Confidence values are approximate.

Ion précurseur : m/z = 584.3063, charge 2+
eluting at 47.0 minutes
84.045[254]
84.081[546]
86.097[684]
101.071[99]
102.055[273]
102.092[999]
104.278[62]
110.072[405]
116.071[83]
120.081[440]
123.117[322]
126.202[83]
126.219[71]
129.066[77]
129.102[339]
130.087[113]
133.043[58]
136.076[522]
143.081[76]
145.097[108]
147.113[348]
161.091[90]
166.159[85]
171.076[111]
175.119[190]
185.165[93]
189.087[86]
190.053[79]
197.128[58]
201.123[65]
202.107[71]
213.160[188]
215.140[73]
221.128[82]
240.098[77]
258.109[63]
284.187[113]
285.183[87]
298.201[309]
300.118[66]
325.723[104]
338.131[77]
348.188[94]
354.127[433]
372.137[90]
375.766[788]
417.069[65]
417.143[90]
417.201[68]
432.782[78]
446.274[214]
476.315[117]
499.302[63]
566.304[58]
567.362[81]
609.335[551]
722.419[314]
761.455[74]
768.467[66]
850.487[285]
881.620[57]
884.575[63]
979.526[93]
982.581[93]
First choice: STEQLYALSR - 99%
PTMs: none; Explained intensity: 32%; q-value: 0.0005; Protein match: Glutamyl-tRNA(Gln) amidotransferase subunit A, mitochondrial (GatA, Q9VE09); Organism: Drosophila melanogaster; Observed mass: 1166.598 Da; Order taken from the database: S1-T2, A7-S9
Labelled peaks: {"Imm-E-H2O": 84.05, "Imm-L/I": 86.10, "Imm-Q": 101.07, "Imm-E": 102.06, "Imm-Y": 136.08, "a(2)": 161.09, "b(2)-H2O": 171.08, "y(1)": 175.12, "b(2)": 189.09, "b(3)-H2O": 300.12, "y(4)": 446.27, "y(5)": 609.34, "y(6)": 722.42, "y(7)": 850.49, "y(8)": 979.53}

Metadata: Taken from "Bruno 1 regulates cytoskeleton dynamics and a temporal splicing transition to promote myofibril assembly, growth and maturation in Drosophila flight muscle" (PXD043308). The sample comes from Drosophila melanogaster. Sample details: material: flight muscle. The peptides come from proteins digested with trypsin. Instrument: Q Exactive HF; fragmentation: HCD.